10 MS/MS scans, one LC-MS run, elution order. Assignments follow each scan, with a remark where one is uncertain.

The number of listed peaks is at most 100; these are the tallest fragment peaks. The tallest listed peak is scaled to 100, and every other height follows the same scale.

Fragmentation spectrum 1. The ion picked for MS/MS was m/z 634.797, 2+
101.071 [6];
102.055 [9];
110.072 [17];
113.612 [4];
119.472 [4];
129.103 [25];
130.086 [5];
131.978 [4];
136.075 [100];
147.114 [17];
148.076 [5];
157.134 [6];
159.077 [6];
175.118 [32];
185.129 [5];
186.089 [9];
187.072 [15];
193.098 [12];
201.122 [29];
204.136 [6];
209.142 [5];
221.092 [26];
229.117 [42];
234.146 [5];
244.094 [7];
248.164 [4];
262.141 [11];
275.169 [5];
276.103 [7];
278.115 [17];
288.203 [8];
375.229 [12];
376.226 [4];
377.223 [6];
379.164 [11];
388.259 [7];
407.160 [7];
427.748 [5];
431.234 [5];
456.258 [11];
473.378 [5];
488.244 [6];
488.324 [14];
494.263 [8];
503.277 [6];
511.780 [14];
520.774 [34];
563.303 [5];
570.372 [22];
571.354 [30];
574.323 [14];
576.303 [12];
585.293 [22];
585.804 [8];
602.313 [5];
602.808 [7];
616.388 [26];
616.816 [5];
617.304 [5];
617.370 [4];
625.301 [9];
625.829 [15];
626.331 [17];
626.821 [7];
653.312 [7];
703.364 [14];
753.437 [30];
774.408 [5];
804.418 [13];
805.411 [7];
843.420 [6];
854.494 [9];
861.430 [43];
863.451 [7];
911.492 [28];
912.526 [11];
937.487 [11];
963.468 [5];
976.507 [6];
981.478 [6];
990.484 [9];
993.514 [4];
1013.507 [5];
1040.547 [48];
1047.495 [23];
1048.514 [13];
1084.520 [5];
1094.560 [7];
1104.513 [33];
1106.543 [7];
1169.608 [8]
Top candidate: YGGEGTEAQLDK isolated at M+1
Match confidence: confident
Observed mass: 1267.579 Da (M+1 peak)
Annotation:
| m/z | ion |
|---|---|
| 101.071 | imm(Q) |
| 102.055 | imm(E) |
| 129.103 | y1-H2O |
| 130.086 | y1-NH3 |
| 136.075 | imm(Y) |
| 147.114 | y1 |
| 193.098 | a2 |
| 221.092 | b2 |
| 244.094 | internal GGE |
| 262.141 | y2 |
| 278.115 | b3 |
| 375.229 | y3 |
| 379.164 | a4 |
| 407.160 | b4 |
| 503.277 | y4 |
| 574.323 | y5 |
| 703.364 | y6 |
| 804.418 | y7 |
| 843.420 | y8-H2O |
| 861.430 | y8 |
| 990.484 | y9 |
| 1047.495 | y10 |
| 1104.513 | y11 |

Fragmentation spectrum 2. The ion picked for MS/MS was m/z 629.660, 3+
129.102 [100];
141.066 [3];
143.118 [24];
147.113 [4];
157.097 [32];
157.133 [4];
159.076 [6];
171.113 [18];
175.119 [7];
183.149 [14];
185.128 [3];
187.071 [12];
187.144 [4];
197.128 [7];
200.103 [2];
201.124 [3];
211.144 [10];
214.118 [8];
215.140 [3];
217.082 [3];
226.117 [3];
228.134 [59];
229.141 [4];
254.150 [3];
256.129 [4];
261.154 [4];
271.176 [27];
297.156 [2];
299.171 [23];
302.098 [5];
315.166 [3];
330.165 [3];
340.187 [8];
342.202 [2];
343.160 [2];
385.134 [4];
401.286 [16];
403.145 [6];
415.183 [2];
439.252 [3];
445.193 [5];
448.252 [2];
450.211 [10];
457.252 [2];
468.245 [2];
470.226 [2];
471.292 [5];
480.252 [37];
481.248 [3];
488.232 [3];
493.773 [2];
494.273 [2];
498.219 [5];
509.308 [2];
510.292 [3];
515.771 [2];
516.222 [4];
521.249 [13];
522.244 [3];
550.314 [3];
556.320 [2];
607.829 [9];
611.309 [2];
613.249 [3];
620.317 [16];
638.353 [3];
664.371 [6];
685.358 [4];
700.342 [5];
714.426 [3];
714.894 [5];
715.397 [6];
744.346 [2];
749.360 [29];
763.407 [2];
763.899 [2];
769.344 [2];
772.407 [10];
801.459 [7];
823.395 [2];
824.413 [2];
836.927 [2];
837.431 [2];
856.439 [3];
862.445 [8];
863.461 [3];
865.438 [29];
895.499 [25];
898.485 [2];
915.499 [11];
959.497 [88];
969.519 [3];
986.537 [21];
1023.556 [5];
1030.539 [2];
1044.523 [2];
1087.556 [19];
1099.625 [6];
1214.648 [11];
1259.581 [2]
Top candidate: GVGEDTIDIANSSRPINK isolated at M+1
Match confidence: confident
Observed mass: 1885.958 Da (M+1 peak)
Annotation:
| m/z | ion |
|---|---|
| 129.102 | a2 |
| 147.113 | y1 |
| 157.097 | b2 |
| 214.118 | b3 |
| 261.154 | y2 |
| 299.171 | internal IAN |
| 302.098 | internal GED |
| 315.166 | a4 |
| 330.165 | internal DTI |
| 342.202 | internal IDI |
| 343.160 | b4 |
| 403.145 | internal GEDT |
| 445.193 | internal DTID |
| 471.292 | y4 |
| 493.773 | y9++ |
| 494.273 | y9++ M+1 |
| 550.314 | y10++ |
| 607.829 | y11++ |
| 664.371 | y12++ |
| 714.426 | y6 |
| 714.894 | y13++ |
| 715.397 | y13++ M+1 |
| 763.407 | y14-H2O++ |
| 763.899 | y14-NH3++ |
| 772.407 | y14++ |
| 801.459 | y7 |
| 836.927 | y15++ |
| 837.431 | y15++ M+1 |
| 856.439 | y16-H2O++ |
| 865.438 | y16++ |
| 915.499 | y8 |
| 969.519 | y9-NH3 |
| 986.537 | y9 |
| 1099.625 | y10 |
| 1214.648 | y11 |
| 1259.581 | b13 |

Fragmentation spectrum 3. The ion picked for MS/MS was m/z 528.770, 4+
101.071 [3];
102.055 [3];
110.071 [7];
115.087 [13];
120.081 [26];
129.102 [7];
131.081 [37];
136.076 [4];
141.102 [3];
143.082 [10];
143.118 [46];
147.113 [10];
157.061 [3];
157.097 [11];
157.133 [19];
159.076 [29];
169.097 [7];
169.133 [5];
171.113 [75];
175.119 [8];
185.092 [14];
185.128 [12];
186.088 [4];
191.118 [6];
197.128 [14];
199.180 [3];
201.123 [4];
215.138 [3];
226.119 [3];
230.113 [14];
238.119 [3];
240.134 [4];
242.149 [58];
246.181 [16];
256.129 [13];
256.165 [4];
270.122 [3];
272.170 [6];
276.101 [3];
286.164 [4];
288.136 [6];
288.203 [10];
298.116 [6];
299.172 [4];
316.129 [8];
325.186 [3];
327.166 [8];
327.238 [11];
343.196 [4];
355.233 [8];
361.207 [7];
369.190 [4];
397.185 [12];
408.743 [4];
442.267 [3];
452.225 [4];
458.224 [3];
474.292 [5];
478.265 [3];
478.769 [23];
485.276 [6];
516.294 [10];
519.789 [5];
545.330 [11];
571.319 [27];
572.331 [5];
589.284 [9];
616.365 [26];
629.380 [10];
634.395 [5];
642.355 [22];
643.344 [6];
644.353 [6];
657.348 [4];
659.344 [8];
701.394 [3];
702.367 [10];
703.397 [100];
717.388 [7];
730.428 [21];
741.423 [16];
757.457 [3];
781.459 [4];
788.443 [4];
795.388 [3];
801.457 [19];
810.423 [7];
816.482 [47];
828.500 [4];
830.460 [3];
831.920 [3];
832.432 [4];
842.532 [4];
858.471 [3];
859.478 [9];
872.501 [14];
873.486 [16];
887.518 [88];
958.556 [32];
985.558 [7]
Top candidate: SAAAFDNPDHVAIVIHNYR isolated at M+2
Match confidence: fairly confident
Observed mass: 2111.051 Da (M+2 peak)
Annotation:
| m/z | ion |
|---|---|
| 110.071 | imm(H) |
| 120.081 | imm(F) |
| 131.081 | a2 |
| 136.076 | imm(Y) |
| 159.076 | b2 |
| 175.119 | y1 |
| 230.113 | b3 |
| 452.225 | y3 |
| 589.284 | y4 |
| 702.367 | y5 |
| 717.388 | y12++ |
| 831.920 | y14++ |
| 985.558 | y8 |

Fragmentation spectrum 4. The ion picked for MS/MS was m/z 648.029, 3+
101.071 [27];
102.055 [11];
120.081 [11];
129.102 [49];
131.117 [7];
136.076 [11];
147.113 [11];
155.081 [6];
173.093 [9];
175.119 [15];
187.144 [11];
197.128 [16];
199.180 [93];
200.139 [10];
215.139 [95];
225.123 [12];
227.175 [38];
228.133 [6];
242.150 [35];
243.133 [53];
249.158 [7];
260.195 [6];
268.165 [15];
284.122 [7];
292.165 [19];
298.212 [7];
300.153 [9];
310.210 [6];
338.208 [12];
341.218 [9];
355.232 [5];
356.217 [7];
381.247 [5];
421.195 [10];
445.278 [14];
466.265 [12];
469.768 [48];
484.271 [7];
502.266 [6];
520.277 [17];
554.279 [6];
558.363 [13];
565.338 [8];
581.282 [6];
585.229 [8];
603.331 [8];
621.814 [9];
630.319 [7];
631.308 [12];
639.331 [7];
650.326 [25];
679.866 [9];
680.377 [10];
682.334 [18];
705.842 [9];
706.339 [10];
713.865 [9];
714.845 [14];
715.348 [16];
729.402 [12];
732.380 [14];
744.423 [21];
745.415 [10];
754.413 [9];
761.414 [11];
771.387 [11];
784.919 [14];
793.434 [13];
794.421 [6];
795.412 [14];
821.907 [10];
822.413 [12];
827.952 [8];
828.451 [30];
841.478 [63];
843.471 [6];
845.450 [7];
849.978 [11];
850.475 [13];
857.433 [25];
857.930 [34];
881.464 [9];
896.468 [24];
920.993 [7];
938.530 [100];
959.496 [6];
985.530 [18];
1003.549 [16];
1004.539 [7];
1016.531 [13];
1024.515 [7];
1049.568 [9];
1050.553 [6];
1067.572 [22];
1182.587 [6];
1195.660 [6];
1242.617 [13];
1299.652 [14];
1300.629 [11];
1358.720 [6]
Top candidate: EIIQVYKEPPGELGQLK isolated at M+1
Match confidence: confident
Observed mass: 1941.065 Da (M+1 peak)
Annotation:
| m/z | ion |
|---|---|
| 101.071 | imm(Q) |
| 102.055 | a1 |
| 129.102 | y1-H2O |
| 136.076 | imm(Y) |
| 147.113 | y1 |
| 155.081 | internal PG |
| 199.180 | internal II-CO |
| 200.139 | internal QV-CO |
| 215.139 | a2 |
| 225.123 | b2-H2O |
| 227.175 | internal II |
| 228.133 | internal QV |
| 242.150 | internal IQ |
| 243.133 | b2 |
| 260.195 | y2 |
| 284.122 | internal PGE |
| 292.165 | internal YK |
| 300.153 | internal GEL |
| 338.208 | b3-H2O |
| 341.218 | internal IQV |
| 355.232 | internal IIQ |
| 356.217 | b3 |
| 445.278 | y4 |
| 466.265 | b4-H2O |
| 469.768 | y9++ |
| 484.271 | b4 |
| 520.277 | internal VYKE |
| 558.363 | y5 |
| 565.338 | b5-H2O |
| 679.866 | y12++ |
| 729.402 | y13++ |
| 744.423 | y7 |
| 784.919 | y14-NH3++ |
| 793.434 | y14++ |
| 841.478 | y8 |
| 849.978 | y15++ |
| 850.475 | y15++ M+1 |
| 938.530 | y9 |
| 985.530 | b8-H2O |
| 1003.549 | b8 |
| 1049.568 | y10-H2O |
| 1050.553 | y10-NH3 |
| 1067.572 | y10 |
| 1195.660 | y11 |
| 1358.720 | y12 |

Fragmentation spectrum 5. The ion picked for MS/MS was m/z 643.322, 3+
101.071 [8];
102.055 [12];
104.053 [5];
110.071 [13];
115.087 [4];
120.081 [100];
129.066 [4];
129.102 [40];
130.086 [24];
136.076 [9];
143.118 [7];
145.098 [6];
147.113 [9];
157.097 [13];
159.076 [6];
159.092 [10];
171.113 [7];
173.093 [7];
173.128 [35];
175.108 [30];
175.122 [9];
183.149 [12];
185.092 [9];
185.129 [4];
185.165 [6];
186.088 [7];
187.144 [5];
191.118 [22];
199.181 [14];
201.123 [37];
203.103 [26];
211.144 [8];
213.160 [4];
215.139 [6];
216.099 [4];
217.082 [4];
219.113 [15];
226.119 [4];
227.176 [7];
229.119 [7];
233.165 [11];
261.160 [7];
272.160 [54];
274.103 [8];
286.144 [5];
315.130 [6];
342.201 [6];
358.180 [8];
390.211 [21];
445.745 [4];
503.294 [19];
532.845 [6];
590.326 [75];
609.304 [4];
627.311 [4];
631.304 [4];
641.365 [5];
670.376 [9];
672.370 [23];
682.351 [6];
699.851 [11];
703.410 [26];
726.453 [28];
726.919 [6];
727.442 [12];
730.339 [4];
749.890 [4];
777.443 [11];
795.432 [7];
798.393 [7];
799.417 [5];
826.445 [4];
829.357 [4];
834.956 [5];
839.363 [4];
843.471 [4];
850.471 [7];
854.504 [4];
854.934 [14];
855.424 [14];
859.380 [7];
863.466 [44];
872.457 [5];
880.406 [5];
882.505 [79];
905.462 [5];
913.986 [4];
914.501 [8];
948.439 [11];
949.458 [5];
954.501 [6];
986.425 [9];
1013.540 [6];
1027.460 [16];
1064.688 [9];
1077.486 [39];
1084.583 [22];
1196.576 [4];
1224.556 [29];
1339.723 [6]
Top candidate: AFLTREDDEFLSLSQR isolated at M+1
Match confidence: confident
Observed mass: 1926.944 Da (M+1 peak)
Annotation:
| m/z | ion |
|---|---|
| 101.071 | imm(Q) |
| 102.055 | imm(E) |
| 120.081 | imm(F) |
| 191.118 | a2 |
| 219.113 | b2 |
| 390.211 | y3 |
| 503.294 | y4 |
| 590.326 | y5 |
| 703.410 | y6 |
| 798.393 | y13++ |
| 850.471 | y7 |
| 854.934 | y14++ |
| 948.439 | b8 |
| 1077.486 | b9 |
| 1224.556 | b10 |

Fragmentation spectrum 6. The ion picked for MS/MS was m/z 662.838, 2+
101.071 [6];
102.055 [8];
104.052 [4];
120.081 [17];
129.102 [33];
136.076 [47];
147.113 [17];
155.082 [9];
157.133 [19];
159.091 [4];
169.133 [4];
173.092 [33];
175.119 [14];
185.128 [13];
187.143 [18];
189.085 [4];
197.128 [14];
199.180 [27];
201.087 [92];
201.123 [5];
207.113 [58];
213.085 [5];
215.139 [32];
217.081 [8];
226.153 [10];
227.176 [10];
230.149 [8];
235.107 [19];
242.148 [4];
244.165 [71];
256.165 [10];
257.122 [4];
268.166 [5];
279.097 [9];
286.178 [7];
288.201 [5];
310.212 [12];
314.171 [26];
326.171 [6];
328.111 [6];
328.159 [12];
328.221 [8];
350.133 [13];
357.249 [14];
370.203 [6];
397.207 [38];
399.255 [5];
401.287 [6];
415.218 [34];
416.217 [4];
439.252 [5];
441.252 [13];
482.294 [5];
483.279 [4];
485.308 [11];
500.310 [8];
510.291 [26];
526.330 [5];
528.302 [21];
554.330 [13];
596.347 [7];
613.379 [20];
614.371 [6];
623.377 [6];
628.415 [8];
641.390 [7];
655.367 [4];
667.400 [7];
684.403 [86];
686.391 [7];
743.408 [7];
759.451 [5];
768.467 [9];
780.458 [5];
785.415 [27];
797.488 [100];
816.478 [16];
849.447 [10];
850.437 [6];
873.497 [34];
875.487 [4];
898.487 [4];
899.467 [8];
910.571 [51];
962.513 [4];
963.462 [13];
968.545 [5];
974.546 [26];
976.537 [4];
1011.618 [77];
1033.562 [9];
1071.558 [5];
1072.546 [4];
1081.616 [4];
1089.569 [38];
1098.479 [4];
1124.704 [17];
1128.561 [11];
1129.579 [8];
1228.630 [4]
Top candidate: AYDTGGMNLLLR isolated at M+1
Match confidence: confident
Observed mass: 1323.661 Da (M+1 peak)
Annotation:
| m/z | ion |
|---|---|
| 104.052 | imm(M) |
| 136.076 | imm(Y) |
| 175.119 | y1 |
| 207.113 | a2 |
| 235.107 | b2 |
| 288.201 | y2 |
| 350.133 | b3 |
| 401.287 | y3 |
| 628.415 | y5 |
| 759.451 | y6 |
| 816.478 | y7 |
| 873.497 | y8 |
| 974.546 | y9 |
| 1071.558 | y10-H2O |
| 1072.546 | y10-NH3 |
| 1089.569 | y10 |

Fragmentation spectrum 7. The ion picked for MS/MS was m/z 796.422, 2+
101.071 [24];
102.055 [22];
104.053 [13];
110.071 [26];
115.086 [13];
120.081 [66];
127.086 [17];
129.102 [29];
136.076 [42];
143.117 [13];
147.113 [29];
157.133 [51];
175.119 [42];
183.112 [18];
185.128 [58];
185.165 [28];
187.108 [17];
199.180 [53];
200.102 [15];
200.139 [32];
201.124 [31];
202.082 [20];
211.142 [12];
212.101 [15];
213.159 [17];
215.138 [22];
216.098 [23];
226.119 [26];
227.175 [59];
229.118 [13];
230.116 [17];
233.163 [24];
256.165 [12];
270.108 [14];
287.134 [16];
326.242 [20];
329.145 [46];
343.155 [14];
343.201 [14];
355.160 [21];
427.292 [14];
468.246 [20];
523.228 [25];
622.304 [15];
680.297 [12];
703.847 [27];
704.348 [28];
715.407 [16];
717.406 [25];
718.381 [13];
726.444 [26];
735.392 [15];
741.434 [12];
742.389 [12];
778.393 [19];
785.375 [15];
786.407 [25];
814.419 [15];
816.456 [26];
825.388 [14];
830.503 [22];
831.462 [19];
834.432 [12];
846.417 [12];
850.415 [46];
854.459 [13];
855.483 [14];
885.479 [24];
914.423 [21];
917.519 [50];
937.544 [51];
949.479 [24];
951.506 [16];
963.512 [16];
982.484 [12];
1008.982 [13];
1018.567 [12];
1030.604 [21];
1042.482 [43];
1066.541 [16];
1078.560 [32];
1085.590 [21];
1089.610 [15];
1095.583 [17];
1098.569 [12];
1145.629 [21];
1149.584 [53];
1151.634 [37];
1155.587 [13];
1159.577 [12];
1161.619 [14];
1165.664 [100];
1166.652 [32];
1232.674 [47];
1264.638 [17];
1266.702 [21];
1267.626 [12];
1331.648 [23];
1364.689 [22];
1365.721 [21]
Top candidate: LITN(deam)ADFTAALDVAR
Match confidence: leaning
Other contenders: LITNADFTAALDVAR isolated at M+1 [doubtful]
A deamidated peptide is hard to tell from a heavier isotope of the unmodified one.
Observed mass: 1590.829 Da
Annotation (top candidate):
| m/z | ion |
|---|---|
| 120.081 | imm(F) |
| 175.119 | y1 |
| 199.180 | a2 |
| 227.175 | b2 |
| 715.407 | y7 |
| 816.456 | y8 |
| 963.512 | y9 |
| 1078.560 | y10 |
| 1149.584 | y11 |
| 1264.638 | y12 |

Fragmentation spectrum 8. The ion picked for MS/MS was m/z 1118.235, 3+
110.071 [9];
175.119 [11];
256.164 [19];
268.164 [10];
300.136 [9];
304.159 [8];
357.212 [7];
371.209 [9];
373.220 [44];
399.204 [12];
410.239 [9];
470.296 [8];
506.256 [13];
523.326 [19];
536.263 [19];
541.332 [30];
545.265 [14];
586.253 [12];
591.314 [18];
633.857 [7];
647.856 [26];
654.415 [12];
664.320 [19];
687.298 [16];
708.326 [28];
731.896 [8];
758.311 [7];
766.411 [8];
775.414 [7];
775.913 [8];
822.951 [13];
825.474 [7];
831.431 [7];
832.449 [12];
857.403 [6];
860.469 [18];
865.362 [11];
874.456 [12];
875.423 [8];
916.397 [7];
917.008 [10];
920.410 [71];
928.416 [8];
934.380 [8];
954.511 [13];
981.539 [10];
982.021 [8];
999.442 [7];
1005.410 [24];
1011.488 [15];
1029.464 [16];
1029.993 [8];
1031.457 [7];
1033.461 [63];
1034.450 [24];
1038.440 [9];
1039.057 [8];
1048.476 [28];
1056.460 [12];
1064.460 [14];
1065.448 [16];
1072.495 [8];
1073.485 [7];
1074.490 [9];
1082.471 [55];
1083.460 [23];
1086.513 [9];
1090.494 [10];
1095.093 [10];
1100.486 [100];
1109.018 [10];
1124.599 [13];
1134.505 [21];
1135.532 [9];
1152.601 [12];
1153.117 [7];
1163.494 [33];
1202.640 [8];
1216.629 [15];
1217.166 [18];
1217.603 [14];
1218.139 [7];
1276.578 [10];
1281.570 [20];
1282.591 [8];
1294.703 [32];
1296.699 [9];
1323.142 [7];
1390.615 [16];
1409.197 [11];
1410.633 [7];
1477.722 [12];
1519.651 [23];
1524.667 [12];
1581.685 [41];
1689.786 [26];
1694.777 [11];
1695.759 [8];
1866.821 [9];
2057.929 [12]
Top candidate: MPAVHGAPIHIGLPASIGIENLDQPDYGDPTR isolated at M+1
Match confidence: confident
Observed mass: 3351.683 Da (M+1 peak)
Annotation:
| m/z | ion |
|---|---|
| 110.071 | imm(H) |
| 175.119 | y1 |
| 268.164 | internal PAV |
| 300.136 | b3 |
| 371.209 | a4 |
| 373.220 | y3 |
| 399.204 | b4 |
| 506.256 | b10++ |
| 536.263 | b5 |
| 545.265 | y5 |
| 591.314 | b12++ |
| 647.856 | b13++ |
| 664.320 | b7 |
| 687.298 | y12-NH3++ |
| 708.326 | y6 |
| 731.896 | b15++ |
| 766.411 | b16-H2O++ |
| 775.414 | b16++ |
| 775.913 | b16++ M+1 |
| 822.951 | b17-H2O++ |
| 860.469 | b18++ |
| 874.456 | b9 |
| 917.008 | b19++ |
| 920.410 | y8 |
| 981.539 | b20++ |
| 1048.476 | y9 |
| 1095.093 | b22++ |
| 1124.599 | b11 |
| 1152.601 | b23++ |
| 1163.494 | y10 |
| 1216.629 | b24++ |
| 1276.578 | y11 |
| 1294.703 | b13 |
| 1390.615 | y12 |
| 1519.651 | y13 |

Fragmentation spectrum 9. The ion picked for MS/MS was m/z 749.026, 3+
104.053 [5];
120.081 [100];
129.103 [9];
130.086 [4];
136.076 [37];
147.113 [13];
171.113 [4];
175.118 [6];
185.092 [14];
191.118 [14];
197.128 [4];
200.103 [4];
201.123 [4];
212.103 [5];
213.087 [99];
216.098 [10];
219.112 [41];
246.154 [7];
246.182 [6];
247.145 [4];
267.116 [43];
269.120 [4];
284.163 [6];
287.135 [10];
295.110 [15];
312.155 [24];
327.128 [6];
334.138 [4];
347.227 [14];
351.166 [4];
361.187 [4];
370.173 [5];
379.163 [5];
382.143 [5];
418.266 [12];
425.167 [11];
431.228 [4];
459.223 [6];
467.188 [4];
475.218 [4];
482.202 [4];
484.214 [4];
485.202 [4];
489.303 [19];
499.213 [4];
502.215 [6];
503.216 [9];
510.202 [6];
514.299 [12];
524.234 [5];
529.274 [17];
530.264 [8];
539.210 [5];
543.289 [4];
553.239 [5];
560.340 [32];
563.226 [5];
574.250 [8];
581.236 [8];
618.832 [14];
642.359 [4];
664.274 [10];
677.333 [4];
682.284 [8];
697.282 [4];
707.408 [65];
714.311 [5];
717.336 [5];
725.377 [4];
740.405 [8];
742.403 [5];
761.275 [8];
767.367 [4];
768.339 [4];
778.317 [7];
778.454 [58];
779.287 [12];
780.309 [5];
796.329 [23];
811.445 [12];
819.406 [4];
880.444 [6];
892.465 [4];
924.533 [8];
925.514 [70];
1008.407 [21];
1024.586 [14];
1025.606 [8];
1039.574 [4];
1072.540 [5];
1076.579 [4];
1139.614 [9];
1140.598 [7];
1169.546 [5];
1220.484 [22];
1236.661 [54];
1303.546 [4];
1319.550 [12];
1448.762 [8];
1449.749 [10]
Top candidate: YMSGAATNPDPDVFAFAAATVK isolated at M+1
Match confidence: confident
Observed mass: 2244.056 Da (M+1 peak)
Annotation:
| m/z | ion |
|---|---|
| 104.053 | imm(M) |
| 120.081 | imm(F) |
| 129.103 | y1-H2O |
| 130.086 | y1-NH3 |
| 136.076 | imm(Y) |
| 147.113 | y1 |
| 185.092 | internal PD-CO |
| 191.118 | internal FA-CO |
| 200.103 | internal GAA |
| 201.123 | y4-NH3++ |
| 212.103 | internal NP |
| 213.087 | internal PD |
| 216.098 | internal TN |
| 219.112 | internal FA |
| 246.182 | y2 |
| 247.145 | internal VF |
| 267.116 | a2 |
| 287.135 | internal ATN |
| 295.110 | b2 |
| 312.155 | internal PDV |
| 327.128 | internal NPD |
| 347.227 | y3 |
| 361.187 | internal AFAA |
| 382.143 | b3 |
| 418.266 | y4 |
| 425.167 | internal PDPD |
| 459.223 | internal PDVF |
| 489.303 | y5 |
| 510.202 | b5 |
| 524.234 | internal PDPDV |
| 530.264 | internal PDVFA |
| 560.340 | y6 |
| 563.226 | b6-H2O |
| 581.236 | b6 |
| 618.832 | y12++ |
| 664.274 | b7-H2O |
| 677.333 | internal PDVFAF |
| 682.284 | b7 |
| 707.408 | y7 |
| 768.339 | a8 |
| 778.317 | b8-H2O |
| 778.454 | y8 |
| 796.329 | b8 |
| 925.514 | y9 |
| 1008.407 | b10 |
| 1024.586 | y10 |
| 1139.614 | y11 |
| 1220.484 | b12 |
| 1236.661 | y12 |
| 1319.550 | b13 |
| 1448.762 | y14 |

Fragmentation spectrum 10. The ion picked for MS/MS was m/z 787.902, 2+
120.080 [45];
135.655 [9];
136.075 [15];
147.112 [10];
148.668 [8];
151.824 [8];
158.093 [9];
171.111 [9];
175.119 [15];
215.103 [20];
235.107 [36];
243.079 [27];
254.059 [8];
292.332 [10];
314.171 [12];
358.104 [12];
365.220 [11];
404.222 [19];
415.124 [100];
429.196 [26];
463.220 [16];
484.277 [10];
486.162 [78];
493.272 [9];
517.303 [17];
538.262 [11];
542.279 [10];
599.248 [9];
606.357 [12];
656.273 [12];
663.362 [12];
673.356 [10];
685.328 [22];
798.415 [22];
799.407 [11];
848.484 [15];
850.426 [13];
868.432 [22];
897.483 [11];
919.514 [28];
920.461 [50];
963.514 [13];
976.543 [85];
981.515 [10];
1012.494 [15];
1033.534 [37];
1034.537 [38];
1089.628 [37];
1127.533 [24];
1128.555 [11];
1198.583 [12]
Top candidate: C(pyrocam)VDGALGAELLQAFK
Match confidence: leaning
Observed mass: 1573.789 Da
Annotation:
| m/z | ion |
|---|---|
| 120.080 | imm(F) |
| 147.112 | y1 |
| 171.111 | internal LG |
| 215.103 | internal VD |
| 243.079 | b2 |
| 314.171 | internal AEL |
| 358.104 | b3 |
| 365.220 | y3 |
| 415.124 | b4 |
| 484.277 | internal ELLQ |
| 486.162 | b5 |
| 493.272 | y4 |
| 599.248 | b6 |
| 606.357 | y5 |
| 656.273 | b7 |
| 848.484 | y7 |
| 919.514 | y8 |
| 976.543 | y9 |
| 1089.628 | y10 |

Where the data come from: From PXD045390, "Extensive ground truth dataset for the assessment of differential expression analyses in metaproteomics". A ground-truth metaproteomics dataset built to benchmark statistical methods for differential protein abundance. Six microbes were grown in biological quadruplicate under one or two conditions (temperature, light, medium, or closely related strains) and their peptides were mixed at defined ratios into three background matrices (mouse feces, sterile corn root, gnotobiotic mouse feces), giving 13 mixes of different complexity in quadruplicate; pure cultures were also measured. FASP (pure cultures, matrix 1) or S-Trap (matrices 2, 3) lysis and tryptic digestion, C18 desalting; peptides mixed at defined ratios; 1 µg on 75 cm C18 nanoLC, 140 min gradient, Orbitrap Exploris 480 DDA top15. The peptides result from digestion with trypsin. Fragmentation: HCD; instrument: Orbitrap Exploris 480.